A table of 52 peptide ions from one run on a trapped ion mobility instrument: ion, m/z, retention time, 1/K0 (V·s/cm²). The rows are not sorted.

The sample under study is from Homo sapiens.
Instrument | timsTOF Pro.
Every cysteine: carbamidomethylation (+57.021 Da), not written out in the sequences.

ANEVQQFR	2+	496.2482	23.9	0.809
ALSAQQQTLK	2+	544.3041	23.9	0.875
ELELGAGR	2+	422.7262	27.2	0.780
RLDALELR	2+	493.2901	38.8	0.875
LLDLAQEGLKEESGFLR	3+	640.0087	77.0	0.935
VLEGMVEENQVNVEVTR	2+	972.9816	59.3	1.125
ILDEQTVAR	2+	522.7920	50.2	0.861
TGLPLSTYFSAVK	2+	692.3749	77.4	0.990
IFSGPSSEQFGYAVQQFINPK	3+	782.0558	90.3	1.019
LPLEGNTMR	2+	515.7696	37.0	0.850
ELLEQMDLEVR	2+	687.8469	67.5	0.982
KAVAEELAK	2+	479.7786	16.1	0.851
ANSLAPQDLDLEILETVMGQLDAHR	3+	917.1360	109.5	1.094
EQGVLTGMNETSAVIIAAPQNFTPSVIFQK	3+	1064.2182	101.3	1.098
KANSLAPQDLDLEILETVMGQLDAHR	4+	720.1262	105.5	0.936
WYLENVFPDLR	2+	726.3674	91.9	0.997
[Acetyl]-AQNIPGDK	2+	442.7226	34.7	0.763
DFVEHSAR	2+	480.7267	17.0	0.831
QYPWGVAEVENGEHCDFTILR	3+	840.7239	77.1	0.971
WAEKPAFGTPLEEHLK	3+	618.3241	51.4	0.944
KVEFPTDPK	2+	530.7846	29.1	0.863
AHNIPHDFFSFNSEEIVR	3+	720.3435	65.3	0.908
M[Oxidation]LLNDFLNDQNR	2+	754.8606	64.7	1.020
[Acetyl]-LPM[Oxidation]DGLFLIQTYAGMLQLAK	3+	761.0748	101.7	0.945
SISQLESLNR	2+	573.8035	42.5	0.887
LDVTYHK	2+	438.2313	21.3	0.795
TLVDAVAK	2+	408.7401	33.9	0.776
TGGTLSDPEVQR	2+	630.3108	29.9	0.905
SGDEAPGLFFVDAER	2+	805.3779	73.5	1.042
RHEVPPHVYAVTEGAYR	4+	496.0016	32.8	0.819
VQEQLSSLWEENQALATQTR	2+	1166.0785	71.1	1.247
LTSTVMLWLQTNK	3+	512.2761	76.7	0.832
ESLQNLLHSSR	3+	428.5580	43.8	0.773
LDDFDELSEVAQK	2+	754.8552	63.3	1.018
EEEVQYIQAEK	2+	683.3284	36.7	0.950
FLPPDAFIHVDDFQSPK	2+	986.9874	77.7	1.195
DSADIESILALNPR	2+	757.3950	80.8	1.035
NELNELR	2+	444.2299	21.3	0.812
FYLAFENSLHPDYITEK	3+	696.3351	75.3	0.902
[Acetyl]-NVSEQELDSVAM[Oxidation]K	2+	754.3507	46.7	0.975
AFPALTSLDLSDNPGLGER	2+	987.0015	83.5	1.176
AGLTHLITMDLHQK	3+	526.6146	49.0	0.822
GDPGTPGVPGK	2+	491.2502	24.8	0.798
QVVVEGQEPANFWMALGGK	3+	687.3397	83.5	0.937
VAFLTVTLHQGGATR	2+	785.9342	54.5	1.087
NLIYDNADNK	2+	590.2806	32.4	0.910
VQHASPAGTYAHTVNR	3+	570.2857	20.1	0.865
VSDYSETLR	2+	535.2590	30.6	0.854
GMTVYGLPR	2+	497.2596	48.6	0.850
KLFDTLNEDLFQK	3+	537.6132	70.2	0.794
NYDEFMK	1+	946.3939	38.2	1.254
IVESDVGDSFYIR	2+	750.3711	59.9	1.024